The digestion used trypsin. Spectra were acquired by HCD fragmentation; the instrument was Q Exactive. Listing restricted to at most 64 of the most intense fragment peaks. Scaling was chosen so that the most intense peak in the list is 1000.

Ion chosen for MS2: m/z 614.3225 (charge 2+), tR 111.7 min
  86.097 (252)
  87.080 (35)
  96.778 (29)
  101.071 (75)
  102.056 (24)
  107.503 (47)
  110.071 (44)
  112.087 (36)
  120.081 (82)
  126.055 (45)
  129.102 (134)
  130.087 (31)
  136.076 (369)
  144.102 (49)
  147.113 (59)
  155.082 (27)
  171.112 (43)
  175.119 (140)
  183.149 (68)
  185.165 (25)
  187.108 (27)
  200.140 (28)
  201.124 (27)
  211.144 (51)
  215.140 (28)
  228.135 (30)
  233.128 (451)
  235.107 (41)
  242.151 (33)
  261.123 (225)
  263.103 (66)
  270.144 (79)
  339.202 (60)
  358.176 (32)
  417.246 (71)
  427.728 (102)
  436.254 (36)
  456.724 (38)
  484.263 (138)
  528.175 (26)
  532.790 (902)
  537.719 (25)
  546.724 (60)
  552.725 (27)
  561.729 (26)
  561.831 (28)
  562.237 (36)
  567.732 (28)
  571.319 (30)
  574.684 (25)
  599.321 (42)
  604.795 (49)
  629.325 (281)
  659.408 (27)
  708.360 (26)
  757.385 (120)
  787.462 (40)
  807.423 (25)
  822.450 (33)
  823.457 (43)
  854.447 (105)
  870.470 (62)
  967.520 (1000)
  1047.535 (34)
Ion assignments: 967.52 (y8), 532.79 (y9++), 233.13 (a2), 136.08 (imm. Y), 629.33 (y5), 86.10 (imm. L/I), 261.12 (b2), 175.12 (y1), 484.26 (y8++), 757.39 (y6), 101.07 (imm. Q), 417.25 (y3), 183.15 (int. PL-CO), 870.47 (y7), 339.20 (int. PLQ), 211.14 (int. PL), 599.32 (b5), 112.09 (imm. R-NH3), 436.25 (int. PPLQ), 242.15 (int. LQ), 358.18 (b3), 571.32 (a5), 102.06 (imm. E)
Potential peptides:
  YPPLQPDIER (0.99)
Modified residues: none; Monoisotopic mass: 1226.6295 Da; Share of listed intensity explained: 72%; Neutral mass: 1226.630 Da; Order not shown by the fragments: P6-D7, I8-E9